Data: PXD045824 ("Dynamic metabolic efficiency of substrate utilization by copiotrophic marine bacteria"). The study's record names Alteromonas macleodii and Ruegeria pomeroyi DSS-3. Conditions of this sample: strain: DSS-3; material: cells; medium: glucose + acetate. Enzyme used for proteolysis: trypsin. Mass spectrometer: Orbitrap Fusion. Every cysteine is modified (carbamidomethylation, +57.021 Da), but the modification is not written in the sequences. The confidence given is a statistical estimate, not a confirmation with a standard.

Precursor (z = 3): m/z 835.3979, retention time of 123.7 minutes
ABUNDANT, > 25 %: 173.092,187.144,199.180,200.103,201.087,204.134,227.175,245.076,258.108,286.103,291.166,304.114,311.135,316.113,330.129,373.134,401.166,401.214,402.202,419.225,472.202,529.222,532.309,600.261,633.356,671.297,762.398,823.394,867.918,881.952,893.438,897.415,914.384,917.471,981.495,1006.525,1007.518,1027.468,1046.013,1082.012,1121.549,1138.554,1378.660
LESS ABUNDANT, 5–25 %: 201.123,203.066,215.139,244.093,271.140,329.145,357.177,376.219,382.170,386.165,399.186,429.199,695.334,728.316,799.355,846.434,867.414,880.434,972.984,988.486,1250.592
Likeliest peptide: AEEAQAAGADIVGAEDLMETIQSGK
Certainty: 99%
Could also be: n/a
Modified residues: none
Molecular formula: C103H170N28O42S
Monoisotopic mass: 2503.1748 Da
Matched intensity: 63%
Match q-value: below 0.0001
Source protein: Large ribosomal subunit protein uL1 (rplA, Q5LMQ0)
Residues the ladder does not order: A1-E2, G13-A14, G24-K25
Peak assignments:
173.092 a2
187.144 internal-TI-CO
200.103 internal-AQ
201.087 b2
204.134 y2
215.139 internal-TI
244.093 internal-GAD
245.076 internal-ED
258.108 internal-GAE
271.140 internal-AQA
291.166 y3
311.135 internal-EAQ-H2O
316.113 internal-AED
329.145 internal-EAQ
330.129 b3
357.177 internal-GADI
373.134 internal-GAED
401.166 b4
401.214 y4-H2O
402.202 y4-NH3
419.225 y4
429.199 internal-AEDL
529.222 b5
532.309 y5
600.261 b6
633.356 y6
671.297 b7
728.316 b8
762.398 y7
799.355 b9
893.438 y8
914.384 b10
988.486 y20++
1006.525 y9
1027.468 b11
1121.549 y10
1250.592 y11
1378.660 y13